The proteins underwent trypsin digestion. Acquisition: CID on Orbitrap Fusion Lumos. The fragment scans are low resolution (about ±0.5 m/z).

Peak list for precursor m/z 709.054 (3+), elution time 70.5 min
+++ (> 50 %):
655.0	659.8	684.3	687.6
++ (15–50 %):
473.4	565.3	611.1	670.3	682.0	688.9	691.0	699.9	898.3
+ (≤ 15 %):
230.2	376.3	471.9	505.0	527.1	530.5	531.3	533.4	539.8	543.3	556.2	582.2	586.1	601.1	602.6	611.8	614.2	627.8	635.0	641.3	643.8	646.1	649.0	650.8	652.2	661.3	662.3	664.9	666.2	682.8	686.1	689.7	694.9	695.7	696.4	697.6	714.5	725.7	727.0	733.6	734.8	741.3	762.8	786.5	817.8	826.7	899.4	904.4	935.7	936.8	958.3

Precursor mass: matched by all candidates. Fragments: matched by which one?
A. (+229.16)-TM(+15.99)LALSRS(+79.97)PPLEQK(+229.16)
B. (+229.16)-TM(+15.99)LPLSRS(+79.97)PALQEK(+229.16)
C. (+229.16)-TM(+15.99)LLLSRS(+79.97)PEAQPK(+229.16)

Best fit: C

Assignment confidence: 0.98
Peak identities:
y1 +K(+229.16) 376.3
y2 +P 473.4
y7++ 533.4
y8++ +R 611.1
y9++ +S 655.0
b11++ 762.8
b8-H3PO4++ 565.3
b13-H3PO4++ 826.7
b9-H3PO4++ or b8++ 614.2
y13++ or y6 898.3